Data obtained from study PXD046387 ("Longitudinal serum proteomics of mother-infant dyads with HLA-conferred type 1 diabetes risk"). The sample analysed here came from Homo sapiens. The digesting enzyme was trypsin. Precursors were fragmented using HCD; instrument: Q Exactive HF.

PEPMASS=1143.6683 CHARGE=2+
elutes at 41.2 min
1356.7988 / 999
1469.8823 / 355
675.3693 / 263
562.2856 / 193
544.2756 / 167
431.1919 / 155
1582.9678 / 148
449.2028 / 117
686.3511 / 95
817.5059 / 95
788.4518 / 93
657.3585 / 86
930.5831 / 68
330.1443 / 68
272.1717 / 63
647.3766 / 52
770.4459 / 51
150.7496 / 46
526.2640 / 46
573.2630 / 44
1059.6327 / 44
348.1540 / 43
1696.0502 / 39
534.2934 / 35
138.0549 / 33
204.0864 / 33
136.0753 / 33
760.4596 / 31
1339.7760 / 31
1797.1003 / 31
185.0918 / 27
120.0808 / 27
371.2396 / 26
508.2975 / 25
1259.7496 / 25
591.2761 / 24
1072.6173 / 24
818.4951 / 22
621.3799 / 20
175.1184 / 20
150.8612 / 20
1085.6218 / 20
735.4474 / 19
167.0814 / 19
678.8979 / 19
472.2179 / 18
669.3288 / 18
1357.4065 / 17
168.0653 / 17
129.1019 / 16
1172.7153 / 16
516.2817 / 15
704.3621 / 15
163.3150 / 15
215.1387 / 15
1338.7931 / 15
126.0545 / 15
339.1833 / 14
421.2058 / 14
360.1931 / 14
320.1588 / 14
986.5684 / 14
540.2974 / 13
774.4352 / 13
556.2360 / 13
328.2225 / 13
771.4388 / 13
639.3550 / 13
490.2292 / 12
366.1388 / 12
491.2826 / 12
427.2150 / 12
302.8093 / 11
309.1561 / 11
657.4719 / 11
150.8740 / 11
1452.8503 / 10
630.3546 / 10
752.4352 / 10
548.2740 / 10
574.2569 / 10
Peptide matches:
1. [+43.0058]-VPSYTLILPSLELPVLHVPR: 90%
Precursor mass error: +3.2 ppm
Protein's organism: Homo sapiens
Identified fragments: 175.1184 (y1), 272.1717 (y2), 371.2396 (y3), 508.2975 (y4), 621.3799 (y5), 817.5059 (y7), 930.5831 (y8), 1059.6327 (y9), 1172.7153 (y10), 1259.7496 (y11), 1356.7988 (y12), 678.8979 (y12++), 1469.8823 (y13), 735.4474 (y13++), 1582.9678 (y14), 1696.0502 (y15), 1797.1003 (y16), 1072.6173 (y19++), 490.2292 (b4), 591.2761 (b5), 704.3621 (b6), 1338.7931 (y12-H2O), 1339.7760 (y12-NH3), 1452.8503 (y13-NH3), 309.1561 (b3-H2O), 472.2179 (b4-H2O), 573.2630 (b5-H2O), 686.3511 (b6-H2O), 167.0814 (internal PS-H2O), 185.0918 (internal PS), 215.1387 (internal TL), 328.2225 (internal TLI), 330.1443 (internal PSY-H2O), 348.1540 (internal PSY), 427.2150 (internal PSLE), 449.2028 (internal PSYT), 491.2826 (internal YTLI), 562.2856 (internal PSYTL), 675.3693 (internal PSYTLI), 136.0753 (Imm-Y)